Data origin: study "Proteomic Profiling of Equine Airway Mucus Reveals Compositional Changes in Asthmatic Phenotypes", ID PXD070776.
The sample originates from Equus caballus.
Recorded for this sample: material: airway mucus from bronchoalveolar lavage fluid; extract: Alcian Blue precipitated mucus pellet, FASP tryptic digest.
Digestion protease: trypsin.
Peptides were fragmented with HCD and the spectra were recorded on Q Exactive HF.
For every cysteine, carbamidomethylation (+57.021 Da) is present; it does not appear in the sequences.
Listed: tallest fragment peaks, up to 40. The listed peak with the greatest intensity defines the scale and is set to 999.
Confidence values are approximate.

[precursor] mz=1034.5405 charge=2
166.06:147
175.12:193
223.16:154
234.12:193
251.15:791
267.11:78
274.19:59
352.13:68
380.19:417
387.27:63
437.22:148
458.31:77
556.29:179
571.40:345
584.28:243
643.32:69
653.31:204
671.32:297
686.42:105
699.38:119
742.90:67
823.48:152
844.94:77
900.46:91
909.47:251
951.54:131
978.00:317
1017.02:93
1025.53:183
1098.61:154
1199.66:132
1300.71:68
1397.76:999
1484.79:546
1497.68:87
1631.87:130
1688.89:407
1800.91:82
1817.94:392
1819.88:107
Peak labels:
* 175.12 = y1
* 274.19 = y2
* 387.27 = y3
* 458.31 = y4
* 571.40 = y5
* 686.42 = y6
* 823.48 = y7
* 951.54 = y8
* 1098.61 = y9
* 1199.66 = y10
* 1300.71 = y11
* 1397.76 = y12
* 699.38 = y12²⁺
* 1484.79 = y13
* 742.90 = y13²⁺
* 1631.87 = y14
* 1688.89 = y15
* 844.94 = y15²⁺
* 1817.94 = y16
* 909.47 = y16²⁺
* 978.00 = y17²⁺
* 251.15 = b2
* 380.19 = b3
* 437.22 = b4
* 584.28 = b5
* 671.32 = b6
* 1497.68 = b13
* 1800.91 = y16-NH3
* 900.46 = y16-H2O²⁺
* 653.31 = b6-H2O
* 223.16 = a2
* 556.29 = a5
* 643.32 = a6
* 1025.53 = precursor-H2O²⁺
* 267.11 = int. HE
Top hit: LHEGFSPTTFQHDLALVR
Assignment confidence: secure, 99%
Modifications: none
Chemical formula: C94H142N26O27
Theoretical neutral mass: 2067.0538 Da
Precursor error: +6.1 ppm
Backbone bonds with an ion: 17 of 17
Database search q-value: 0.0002
Source protein: Coagulation factor XII (F12, F7DGR1)